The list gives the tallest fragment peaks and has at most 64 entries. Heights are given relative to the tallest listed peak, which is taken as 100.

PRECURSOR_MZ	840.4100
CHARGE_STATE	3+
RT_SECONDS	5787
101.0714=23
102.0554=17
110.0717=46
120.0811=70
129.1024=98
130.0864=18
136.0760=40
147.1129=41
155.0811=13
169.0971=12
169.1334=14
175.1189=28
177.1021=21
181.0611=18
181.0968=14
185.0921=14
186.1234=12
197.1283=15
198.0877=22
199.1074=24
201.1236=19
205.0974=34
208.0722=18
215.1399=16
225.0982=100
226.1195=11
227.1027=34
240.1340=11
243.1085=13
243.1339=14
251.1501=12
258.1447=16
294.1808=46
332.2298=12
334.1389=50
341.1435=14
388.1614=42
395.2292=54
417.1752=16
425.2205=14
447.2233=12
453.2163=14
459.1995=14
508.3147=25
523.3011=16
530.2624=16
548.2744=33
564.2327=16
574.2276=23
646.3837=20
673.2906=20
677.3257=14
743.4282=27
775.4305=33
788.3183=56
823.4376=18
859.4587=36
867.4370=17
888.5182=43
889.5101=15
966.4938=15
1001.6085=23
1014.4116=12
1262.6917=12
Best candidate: SHYADVDPENQNFLLESNLGKK selected as M+1
P(correct): 40%
Close rivals: SHYADVDPENQ[Deamidated]NFLLESNLGKK 20%; SHYADVDPEN[Deamidated]QNFLLESNLGKK 20%; something else 20%
Protein match: Sodium-coupled neutral amino acid symporter 2 (SLC38A2, Q96QD8)
Protein positions: 39-60
Assigned peaks, taking the likeliest candidate: immonium Q 101.0714, immonium E 102.0554, immonium H 110.0717, immonium F 120.0811, y1-H2O 129.1024, y1-NH3 130.0864, immonium Y 136.0760, y1 147.1129, b2 225.0982, y3 332.2298, internal PEN 341.1435, b3 388.1614, b4 459.1995, b5 574.2276, y6 646.3837, b6 673.2906, y7 775.4305, b7 788.3183, y8 888.5182, y9 1001.6085, b9 1014.4116, y11 1262.6917

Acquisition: This one is from Homo sapiens. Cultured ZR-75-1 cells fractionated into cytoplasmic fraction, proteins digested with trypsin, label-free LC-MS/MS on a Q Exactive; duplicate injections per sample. Recorded for this sample: strain: ZR-75-1; material: cultured breast cancer cells; health: breast carcinoma cell line; method: label-free LC-MS/MS, Q Exactive. The proteins were cleaved with trypsin. Spectra were acquired by HCD fragmentation.